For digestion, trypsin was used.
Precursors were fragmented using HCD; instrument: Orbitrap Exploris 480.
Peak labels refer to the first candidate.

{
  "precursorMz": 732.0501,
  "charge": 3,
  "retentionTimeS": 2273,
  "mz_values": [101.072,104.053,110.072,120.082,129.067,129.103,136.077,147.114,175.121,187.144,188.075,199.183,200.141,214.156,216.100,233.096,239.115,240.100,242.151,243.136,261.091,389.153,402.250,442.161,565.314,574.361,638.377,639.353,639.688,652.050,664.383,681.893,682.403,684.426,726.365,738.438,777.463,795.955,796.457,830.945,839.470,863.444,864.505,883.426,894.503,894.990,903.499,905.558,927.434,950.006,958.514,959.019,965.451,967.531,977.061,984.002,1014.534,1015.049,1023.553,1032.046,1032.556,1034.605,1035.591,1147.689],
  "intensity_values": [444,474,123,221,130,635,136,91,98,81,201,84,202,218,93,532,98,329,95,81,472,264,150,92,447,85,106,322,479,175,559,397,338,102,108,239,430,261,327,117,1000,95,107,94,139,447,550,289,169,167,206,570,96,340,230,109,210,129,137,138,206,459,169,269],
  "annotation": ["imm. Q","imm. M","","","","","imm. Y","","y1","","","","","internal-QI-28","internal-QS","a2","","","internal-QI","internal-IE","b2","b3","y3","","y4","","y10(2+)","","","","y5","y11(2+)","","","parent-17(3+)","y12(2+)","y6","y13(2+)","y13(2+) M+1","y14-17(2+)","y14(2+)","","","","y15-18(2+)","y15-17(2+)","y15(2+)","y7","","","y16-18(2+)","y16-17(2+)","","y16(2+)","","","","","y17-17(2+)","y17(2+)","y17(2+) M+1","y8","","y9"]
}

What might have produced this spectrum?
MEQQSDLSQIEKIVYLNR, 0.99

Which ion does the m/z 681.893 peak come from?
m/z 681.893, ion y11(2+), the last 11 residues (SQIEKIVYLNR), charge 2+.